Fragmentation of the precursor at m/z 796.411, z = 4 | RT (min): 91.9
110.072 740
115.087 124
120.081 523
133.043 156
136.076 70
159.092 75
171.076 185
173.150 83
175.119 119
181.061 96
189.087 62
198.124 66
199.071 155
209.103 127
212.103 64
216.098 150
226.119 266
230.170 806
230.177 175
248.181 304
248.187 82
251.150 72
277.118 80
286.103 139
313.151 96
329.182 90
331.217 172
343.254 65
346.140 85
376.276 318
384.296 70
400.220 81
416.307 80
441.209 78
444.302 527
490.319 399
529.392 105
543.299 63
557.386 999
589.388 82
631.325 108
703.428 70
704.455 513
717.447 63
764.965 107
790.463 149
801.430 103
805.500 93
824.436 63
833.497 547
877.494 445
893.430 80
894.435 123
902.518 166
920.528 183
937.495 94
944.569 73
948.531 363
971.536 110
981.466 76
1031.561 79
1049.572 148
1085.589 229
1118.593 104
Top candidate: [+229.1629]-TLIFESEC[+57.0215]TPQSQFSIHASSNVNK[+229.1629]
Match probability: 99%
Elemental formula: C133[13C]8H222N34[15N]2O45S
Monoisotopic mass: 3181.6120 Da
Matched intensity: 74%
Backbone bonds with an ion: 16 of 23
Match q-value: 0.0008
Protein: tRNA (guanine(27)-N(2))-dimethyltransferase (TRMT1L, Q7Z2T5)
Position in protein: 562-585
Organism: Homo sapiens
Stretches of unproven order: C8-Q11, S12-I16
Fragment ions:
110.072 740 imm. H
115.087 124 none
120.081 523 imm. F
133.043 156 imm. C(cam)
136.076 70 none
159.092 75 none
171.076 185 none
173.150 83 none
175.119 119 none
181.061 96 none
189.087 62 none
198.124 66 int(PQ-CO)
199.071 155 none
209.103 127 int(HA)
212.103 64 none
216.098 150 int(QS)
226.119 266 int(PQ)
230.170 806 tag ion
230.177 175 none
248.181 304 none
248.187 82 none
251.150 72 int(IH)
277.118 80 int(FE)
286.103 139 none
313.151 96 int(PQS)
329.182 90 none
331.217 172 b1
343.254 65 none
346.140 85 none
376.276 318 y1
384.296 70 none
400.220 81 none
416.307 80 a2
441.209 78 int(PQSQ)
444.302 527 b2
490.319 399 y2
529.392 105 a3
543.299 63 y8^2
557.386 999 b3
589.388 82 y3
631.325 108 none
703.428 70 y4
704.455 513 b4
717.447 63 none
764.965 107 none
790.463 149 y5
801.430 103 none
805.500 93 a5
824.436 63 y13^2
833.497 547 b5
877.494 445 y6
893.430 80 none
894.435 123 none
902.518 166 b6-H2O
920.528 183 b6
937.495 94 none
944.569 73 none
948.531 363 y7
971.536 110 none
981.466 76 none
1031.561 79 b7-H2O
1049.572 148 b7
1085.589 229 y8
1118.593 104 none

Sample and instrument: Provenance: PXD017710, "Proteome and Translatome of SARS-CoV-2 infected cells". Sample from Homo sapiens. Sample details: run type: fraction series; material: cells; fraction: 8. The peptides result from digestion with trypsin. Tandem mass spectra were obtained on Q Exactive HF by means of HCD fragmentation.